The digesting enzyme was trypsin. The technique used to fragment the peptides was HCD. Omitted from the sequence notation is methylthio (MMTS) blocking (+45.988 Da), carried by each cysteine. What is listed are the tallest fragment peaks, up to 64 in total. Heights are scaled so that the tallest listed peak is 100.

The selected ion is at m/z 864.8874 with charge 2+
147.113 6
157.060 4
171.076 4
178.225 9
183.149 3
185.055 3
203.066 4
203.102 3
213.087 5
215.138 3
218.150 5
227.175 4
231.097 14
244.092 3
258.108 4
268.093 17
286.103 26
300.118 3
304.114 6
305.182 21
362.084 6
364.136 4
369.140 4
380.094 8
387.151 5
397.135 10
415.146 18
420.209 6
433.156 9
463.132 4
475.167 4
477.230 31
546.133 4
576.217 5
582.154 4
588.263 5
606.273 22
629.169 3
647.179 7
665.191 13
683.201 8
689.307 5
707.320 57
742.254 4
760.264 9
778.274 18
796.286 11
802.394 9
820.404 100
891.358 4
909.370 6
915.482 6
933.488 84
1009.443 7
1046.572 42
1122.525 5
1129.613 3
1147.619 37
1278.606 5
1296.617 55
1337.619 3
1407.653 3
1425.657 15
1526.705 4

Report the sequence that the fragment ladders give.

The precursor appears at m/z 864.8874 with charge 2+; its neutral mass is 1727.760 Da.

y ions, from the C-terminus, starting at water plus a proton (19.018):
y1 147.113: +128.095 = K
y2 218.150: +71.037 = A
y3 305.182: +87.032 = S
y4 420.209: +115.027 = D
y5 477.230: +57.021 = G
y6 606.273: +129.043 = E
y7 707.320: +101.047 = T
y8 820.404: +113.084 = L/I
y9 933.488: +113.084 = L/I
y10 1046.572: +113.084 = L/I
y11 1147.619: +101.047 = T
y12 1296.617: +148.998 = C(+45.99)
y13 1425.657: +129.040 = E
y14 1526.705: +101.048 = T
The gap from the last y ion to the whole peptide (MH+) is 202.06, which corresponds to a gap that could be A + M, or D + S

Here is the b series, read from the N-terminus and starting from a proton (1.007):
b2 203.066: +202.059 = a gap that could be A + M, or D + S
b3 304.114: +101.048 = T
b4 433.156: +129.042 = E
b5 582.154: +148.998 = C(+45.99)
b6 683.201: +101.047 = T
b7 796.286: +113.085 = L/I
b8 909.370: +113.084 = L/I

So far the sequence reads [202.059]TECTLLLTEGDSAK, with masses in place of the unread parts. L is written for L/I.

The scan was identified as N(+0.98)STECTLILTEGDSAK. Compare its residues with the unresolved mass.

202.059 Da is N(+0.98)S, whose residues add up to 202.059.
Whole peptide: calculated 1727.759 Da, measured 1727.760.

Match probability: 99%
Ion assignments: 147.113 [y1], 185.055 [b2-H2O], 203.066 [b2], 203.102 [TE-CO internal], 213.087 [TE-H2O internal], 215.138 [TL internal], 218.150 [y2], 227.175 [LI internal], 231.097 [TE internal], 286.103 [b3-H2O], 304.114 [b3], 305.182 [y3], 362.084 [TEC-H2O internal], 364.136 [CTL internal], 380.094 [TEC internal], 415.146 [b4-H2O], 420.209 [y4], 433.156 [b4], 477.230 [y5], 582.154 [b5], 588.263 [y6-H2O], 606.273 [y6], 665.191 [b6-H2O], 683.201 [b6], 689.307 [y7-H2O], 707.320 [y7], 778.274 [b7-H2O], 796.286 [b7], 802.394 [y8-H2O], 820.404 [y8], 891.358 [b8-H2O], 909.370 [b8], 915.482 [y9-H2O], 933.488 [y9], 1046.572 [y10], 1129.613 [y11-H2O], 1147.619 [y11], 1278.606 [y12-H2O], 1296.617 [y12], 1407.653 [y13-H2O], 1425.657 [y13], 1526.705 [y14]